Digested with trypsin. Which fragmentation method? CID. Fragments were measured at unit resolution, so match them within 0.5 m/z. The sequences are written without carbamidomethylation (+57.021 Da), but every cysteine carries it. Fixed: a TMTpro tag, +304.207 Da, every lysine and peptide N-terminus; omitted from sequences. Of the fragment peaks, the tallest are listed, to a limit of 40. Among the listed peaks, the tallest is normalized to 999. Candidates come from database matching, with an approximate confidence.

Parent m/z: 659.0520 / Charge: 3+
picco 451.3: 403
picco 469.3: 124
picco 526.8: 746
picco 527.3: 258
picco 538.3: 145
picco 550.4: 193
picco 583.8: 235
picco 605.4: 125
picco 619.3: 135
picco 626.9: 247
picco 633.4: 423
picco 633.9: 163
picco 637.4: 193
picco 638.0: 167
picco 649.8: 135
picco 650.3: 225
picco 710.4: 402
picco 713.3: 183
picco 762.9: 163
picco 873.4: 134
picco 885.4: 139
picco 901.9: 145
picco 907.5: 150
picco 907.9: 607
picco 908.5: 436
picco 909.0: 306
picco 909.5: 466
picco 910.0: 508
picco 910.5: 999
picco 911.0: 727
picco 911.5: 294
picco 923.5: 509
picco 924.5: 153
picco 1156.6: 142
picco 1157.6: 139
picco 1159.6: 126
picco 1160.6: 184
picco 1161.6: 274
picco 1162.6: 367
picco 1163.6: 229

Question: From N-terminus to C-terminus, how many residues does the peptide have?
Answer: A total of 9 residues.

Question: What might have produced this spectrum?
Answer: KAEDNVCVK
How sure: 99%
Could also be: n/a

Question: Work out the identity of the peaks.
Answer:
y1: 451.3
b3^2+: 469.3
b4^2+: 526.8
y2: 550.4
b5^2+: 583.8
b6^2+: 633.4
y3: 710.4
b7^2+: 713.3
b8^2+: 762.9
a3: 909.5
y5: 923.5
y5 isotope: 924.5

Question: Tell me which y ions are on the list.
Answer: y1, y2, y3 and y5.